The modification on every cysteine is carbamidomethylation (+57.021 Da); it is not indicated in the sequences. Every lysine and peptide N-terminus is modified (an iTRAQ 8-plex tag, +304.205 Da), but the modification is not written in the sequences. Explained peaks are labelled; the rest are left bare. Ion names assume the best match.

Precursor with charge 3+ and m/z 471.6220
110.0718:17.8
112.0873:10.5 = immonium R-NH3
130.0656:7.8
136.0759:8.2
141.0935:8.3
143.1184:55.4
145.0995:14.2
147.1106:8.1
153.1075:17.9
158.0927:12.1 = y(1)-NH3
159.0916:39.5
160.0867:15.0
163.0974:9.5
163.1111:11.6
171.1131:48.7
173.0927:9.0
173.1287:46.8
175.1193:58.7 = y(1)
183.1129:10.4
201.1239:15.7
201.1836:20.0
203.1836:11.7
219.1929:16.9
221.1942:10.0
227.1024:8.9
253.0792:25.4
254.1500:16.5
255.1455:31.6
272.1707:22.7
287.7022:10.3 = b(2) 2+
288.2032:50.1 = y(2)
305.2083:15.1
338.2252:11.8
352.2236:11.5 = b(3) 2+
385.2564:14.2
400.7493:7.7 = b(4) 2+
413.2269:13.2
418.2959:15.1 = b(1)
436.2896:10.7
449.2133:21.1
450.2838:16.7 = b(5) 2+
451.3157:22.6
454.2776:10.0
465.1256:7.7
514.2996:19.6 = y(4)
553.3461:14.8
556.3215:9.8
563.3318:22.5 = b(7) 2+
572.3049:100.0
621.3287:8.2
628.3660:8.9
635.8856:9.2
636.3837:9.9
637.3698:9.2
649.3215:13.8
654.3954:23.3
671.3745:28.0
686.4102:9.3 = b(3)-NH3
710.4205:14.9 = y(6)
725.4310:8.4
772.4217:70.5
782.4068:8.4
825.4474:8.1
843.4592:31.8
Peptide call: IREPVPEIR
Confidence: 0.99
Calculated mass: 1411.8454 Da
Error: -0.9 ppm
Matched intensity: 21%
Backbone bonds with an ion: 7 of 8
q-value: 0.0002
From protein: Protein HGH1 homolog (C7M84_021401, A0A3R7MLQ4)
Residues: 261-269
Neutral mass: 1411.844 Da
Order taken from the database: P6-E7

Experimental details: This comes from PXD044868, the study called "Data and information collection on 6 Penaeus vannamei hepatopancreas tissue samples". Organism of origin: Penaeus vannamei. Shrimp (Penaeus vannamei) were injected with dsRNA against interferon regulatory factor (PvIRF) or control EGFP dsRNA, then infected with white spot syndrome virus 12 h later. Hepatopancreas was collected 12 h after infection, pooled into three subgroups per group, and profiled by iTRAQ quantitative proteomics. Sample conditions: material: hepatopancreas; treatment: white spot syndrome virus infection; time: 12 h post infection. Proteins were subjected to digestion with trypsin. Instrument = Q Exactive HF.